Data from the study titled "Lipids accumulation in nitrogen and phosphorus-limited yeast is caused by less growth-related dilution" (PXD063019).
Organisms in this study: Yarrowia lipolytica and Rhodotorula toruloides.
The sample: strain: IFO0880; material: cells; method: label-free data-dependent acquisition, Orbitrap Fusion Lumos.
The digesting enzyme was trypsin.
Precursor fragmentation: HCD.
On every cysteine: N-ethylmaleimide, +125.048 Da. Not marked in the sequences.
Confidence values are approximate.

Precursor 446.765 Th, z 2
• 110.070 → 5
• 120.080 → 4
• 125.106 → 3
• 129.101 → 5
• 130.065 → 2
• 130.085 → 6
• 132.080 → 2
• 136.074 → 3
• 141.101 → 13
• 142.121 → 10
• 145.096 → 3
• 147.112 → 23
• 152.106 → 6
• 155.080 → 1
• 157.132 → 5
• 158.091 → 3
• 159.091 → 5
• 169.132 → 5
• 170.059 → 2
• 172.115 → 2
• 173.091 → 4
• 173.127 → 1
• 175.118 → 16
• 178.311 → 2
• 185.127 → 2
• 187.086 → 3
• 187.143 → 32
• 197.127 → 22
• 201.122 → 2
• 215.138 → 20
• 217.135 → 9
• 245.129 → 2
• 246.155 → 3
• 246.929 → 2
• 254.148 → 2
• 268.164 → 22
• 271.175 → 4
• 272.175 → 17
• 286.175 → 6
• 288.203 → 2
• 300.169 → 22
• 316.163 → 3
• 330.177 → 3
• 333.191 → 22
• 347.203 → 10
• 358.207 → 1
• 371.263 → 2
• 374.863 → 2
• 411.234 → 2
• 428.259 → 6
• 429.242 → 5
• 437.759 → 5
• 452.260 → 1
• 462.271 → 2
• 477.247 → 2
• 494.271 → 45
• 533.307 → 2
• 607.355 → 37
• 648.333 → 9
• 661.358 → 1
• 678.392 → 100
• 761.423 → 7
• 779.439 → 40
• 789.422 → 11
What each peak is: imm(F) at 120.080, TA-CO internal at 145.096, TA-H2O internal at 155.080, AL-CO internal at 157.132, y1-NH3 at 158.091, TA internal at 173.091, y1 at 175.118, AL internal at 185.127, a2 at 187.143, b2-H2O at 197.127, b2 at 215.138, y2 at 246.155, b3-H2O at 268.164, b3 at 286.175, y3-NH3 at 330.177, y3 at 347.203, prec-H2O++ at 437.759, y4-NH3 at 477.247, y4 at 494.271, y5 at 607.355, y6-NH3 at 661.358, y6 at 678.392, y7-H2O at 761.423, y7 at 779.439
First choice: LTALFTAR (0.99)
Bond coverage: 7 of 7; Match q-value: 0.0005